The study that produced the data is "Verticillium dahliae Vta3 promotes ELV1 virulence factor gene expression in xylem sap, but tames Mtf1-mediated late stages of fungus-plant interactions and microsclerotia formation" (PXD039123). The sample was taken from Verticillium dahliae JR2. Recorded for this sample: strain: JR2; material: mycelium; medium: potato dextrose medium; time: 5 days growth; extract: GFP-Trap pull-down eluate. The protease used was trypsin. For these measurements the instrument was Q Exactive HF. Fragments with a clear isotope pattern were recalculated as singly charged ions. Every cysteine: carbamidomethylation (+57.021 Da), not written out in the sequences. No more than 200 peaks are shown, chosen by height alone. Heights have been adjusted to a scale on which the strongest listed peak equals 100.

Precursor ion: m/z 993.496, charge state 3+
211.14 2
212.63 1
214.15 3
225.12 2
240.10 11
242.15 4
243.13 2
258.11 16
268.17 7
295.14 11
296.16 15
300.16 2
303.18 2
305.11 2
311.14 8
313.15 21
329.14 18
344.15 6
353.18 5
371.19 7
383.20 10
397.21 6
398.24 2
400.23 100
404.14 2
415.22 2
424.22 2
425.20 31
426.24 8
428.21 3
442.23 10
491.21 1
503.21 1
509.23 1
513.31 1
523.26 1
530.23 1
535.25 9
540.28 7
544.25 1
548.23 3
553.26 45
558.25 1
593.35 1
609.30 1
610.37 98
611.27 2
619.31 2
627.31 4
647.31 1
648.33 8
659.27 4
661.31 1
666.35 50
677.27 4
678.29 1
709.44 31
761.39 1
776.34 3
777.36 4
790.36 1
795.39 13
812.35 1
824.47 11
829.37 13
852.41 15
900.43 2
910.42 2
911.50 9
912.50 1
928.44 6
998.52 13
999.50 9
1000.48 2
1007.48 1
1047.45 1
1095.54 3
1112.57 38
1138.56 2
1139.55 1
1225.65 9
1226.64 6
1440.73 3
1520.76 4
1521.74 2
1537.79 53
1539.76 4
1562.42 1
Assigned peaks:
211.14	int. PI
214.15	int. QL-CO
225.12	b2
240.10	int. EQ-H2O
242.15	int. QL
243.13	int. LE
258.11	int. EQ
268.17	a3
295.14	int. PSQ-H2O
296.16	b3
300.16	int. LEG
303.18	y3
311.14	int. AEQ-H2O
313.15	int. PSQ
329.14	int. AEQ
344.15	int. LDD
353.18	int. EQL-H2O
371.19	int. EQL
383.20	y4-NH3
397.21	a4
400.23	y4
404.14	int. NSSD
425.20	b4
428.21	int. QLEG
442.23	int. LAEQ
491.21	int. FLDD
513.31	y5
535.25	b5-H2O
553.26	b5
593.35	y6-NH3
610.37	y6
627.31	int. PSQINS
648.33	b6-H2O
666.35	b6
709.44	y7
795.39	b7
824.47	y8
852.41	b8
911.50	y9
998.52	y10
1095.54	b10-NH3
1112.57	b10
1225.65	y12
1440.73	y14
1520.76	y15-NH3
1537.79	y15
Proposed sequence: [-17.0265]-QLAEQLEGFLDDVPSQINSSDVPIPGAR - 0.99
PTMs: cyclisation to pyroglutamate on the N-terminus
Elemental formula: C130H204N34O46
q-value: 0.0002
Order not shown by the fragments: Q1-L2, F9-L10, D11-V13, S15-Q16, I17-N18, G26-R28